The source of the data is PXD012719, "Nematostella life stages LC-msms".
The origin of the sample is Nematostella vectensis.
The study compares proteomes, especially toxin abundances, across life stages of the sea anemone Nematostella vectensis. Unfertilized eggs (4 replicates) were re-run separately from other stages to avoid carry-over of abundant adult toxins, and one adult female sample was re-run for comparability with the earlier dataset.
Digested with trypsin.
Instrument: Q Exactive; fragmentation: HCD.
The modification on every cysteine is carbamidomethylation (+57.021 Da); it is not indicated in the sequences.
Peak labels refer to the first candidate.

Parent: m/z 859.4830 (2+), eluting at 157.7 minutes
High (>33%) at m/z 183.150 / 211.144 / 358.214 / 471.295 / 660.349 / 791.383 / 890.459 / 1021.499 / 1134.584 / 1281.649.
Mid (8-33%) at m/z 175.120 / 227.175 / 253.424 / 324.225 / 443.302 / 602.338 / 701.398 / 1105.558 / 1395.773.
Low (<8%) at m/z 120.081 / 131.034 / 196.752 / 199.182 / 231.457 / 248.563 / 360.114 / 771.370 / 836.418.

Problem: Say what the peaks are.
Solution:
y1 +R	175.120
y6	660.349
y7 +M	791.383
y8 +V	890.459
y9 +M	1021.499
y10 +I	1134.584
y11 +F	1281.649
b2 +IL	227.175
b3 +P	324.225
a2	199.182
internal LP-CO	183.150
internal LP	211.144
internal PLF	358.214
internal LPLF	471.295
internal PLFIM	602.338
imm(F)	120.081

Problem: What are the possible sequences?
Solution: ILPLFIMVMPGMISR (0.99)